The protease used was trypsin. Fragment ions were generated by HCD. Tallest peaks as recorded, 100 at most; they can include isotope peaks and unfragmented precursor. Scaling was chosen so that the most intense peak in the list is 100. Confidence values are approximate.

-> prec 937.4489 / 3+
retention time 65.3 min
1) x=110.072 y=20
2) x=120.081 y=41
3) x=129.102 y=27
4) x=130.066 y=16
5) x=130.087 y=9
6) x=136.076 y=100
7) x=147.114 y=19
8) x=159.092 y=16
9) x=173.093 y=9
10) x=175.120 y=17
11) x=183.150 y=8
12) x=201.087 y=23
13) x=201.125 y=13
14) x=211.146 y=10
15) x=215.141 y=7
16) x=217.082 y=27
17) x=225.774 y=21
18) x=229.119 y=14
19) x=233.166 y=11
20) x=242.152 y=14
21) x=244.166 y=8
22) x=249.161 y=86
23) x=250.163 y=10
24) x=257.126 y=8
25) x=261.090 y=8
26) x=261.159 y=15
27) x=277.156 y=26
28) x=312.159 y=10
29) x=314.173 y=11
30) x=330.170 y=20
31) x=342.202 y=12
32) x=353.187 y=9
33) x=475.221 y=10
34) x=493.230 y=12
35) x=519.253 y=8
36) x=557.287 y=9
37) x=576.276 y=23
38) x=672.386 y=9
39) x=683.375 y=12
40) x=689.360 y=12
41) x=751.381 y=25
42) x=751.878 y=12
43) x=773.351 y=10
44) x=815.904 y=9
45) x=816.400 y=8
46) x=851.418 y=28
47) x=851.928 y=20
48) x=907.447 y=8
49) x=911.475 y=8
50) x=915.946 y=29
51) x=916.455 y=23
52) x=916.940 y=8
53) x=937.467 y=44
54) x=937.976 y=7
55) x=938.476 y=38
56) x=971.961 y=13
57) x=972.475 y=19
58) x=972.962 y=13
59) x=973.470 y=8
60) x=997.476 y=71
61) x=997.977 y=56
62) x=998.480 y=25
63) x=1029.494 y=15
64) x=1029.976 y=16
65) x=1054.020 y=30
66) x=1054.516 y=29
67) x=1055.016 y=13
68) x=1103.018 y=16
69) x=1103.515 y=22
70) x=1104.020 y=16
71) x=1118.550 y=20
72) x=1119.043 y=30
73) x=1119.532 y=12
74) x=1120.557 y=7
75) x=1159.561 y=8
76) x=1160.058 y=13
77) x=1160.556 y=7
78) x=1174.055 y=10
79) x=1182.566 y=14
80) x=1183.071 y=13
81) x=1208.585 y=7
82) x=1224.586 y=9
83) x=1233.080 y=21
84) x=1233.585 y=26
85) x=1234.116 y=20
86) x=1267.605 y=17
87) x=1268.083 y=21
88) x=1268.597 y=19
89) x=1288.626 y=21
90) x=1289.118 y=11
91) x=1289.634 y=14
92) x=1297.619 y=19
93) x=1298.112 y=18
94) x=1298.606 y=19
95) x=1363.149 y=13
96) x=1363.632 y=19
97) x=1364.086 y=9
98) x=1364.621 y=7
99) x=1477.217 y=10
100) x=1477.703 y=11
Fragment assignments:
136.076 imm. Y
249.161 a2
120.081 imm. F
129.102 y1-18
277.156 b2
576.276 y6
1103.515 y19(2+) 13C
330.170 internal ISE
147.114 y1
1267.605 y22(2+)
1103.018 y19(2+)
159.092 imm. W
1104.020 y19(2+) 13C2
1029.494 y18(2+)
261.159 y2
1160.058 y20(2+) 13C
971.961 y17(2+)
493.230 b4
689.360 y7
312.159 internal ISE-18
475.221 b4-18
250.163 a2 13C
130.087 y1-17
519.253 y5
1159.561 y20(2+)
1160.556 y20(2+) 13C2
1208.585 y11
Peptide candidates:
  YISEIFDSWASFRPQYMIGSGNNK: secure, 99%
Elemental formula: C128H184N32O38S; Calculated monoisotopic mass: 2809.3170 Da; Share of listed intensity explained: 32%; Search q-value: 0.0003